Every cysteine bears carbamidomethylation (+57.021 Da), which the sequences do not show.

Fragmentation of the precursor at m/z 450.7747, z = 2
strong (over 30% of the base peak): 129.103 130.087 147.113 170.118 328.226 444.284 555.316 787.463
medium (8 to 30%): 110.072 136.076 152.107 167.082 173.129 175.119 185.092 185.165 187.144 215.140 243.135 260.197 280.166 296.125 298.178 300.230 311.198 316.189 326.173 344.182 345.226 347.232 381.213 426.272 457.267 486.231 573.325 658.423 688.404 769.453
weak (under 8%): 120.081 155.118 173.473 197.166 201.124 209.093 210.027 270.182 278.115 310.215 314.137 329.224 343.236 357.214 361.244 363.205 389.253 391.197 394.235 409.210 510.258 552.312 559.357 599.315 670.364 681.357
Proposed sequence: LK(hib)EPSIK
Conf.: low, 45%
Next best: LK(hib)EPSLK (low, 45%)
What each peak is for the first candidate: y1-H2O = 129.103, y1-NH3 = 130.087, y1 = 147.113, int. PS-H2O = 167.082, int. SI-CO = 173.129, int. PS = 185.092, int. SI = 201.124, y2 = 260.197, int. PSI-H2O = 280.166, int. EPS-H2O = 296.125, int. PSI = 298.178, a2 = 300.230, b2-H2O = 310.215, b2-NH3 = 311.198, int. EPS = 314.137, int. K(hib)E-CO = 316.189, int. K(hib)E-H2O = 326.173, b2 = 328.226, y3-H2O = 329.224, int. K(hib)E = 344.182, y3 = 347.232, y6++ = 394.235, y4-H2O = 426.272, y4 = 444.284, b3 = 457.267, y5-H2O = 555.316, y5 = 573.325, y6-H2O = 769.453, y6 = 787.463

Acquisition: The sample is from Mus musculus. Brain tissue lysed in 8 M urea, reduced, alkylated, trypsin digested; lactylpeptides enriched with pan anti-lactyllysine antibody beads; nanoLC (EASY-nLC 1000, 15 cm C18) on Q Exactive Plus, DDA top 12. Proteins were proteolysed with trypsin. The fragmentation method was HCD, and the measurements were made on Q Exactive Plus.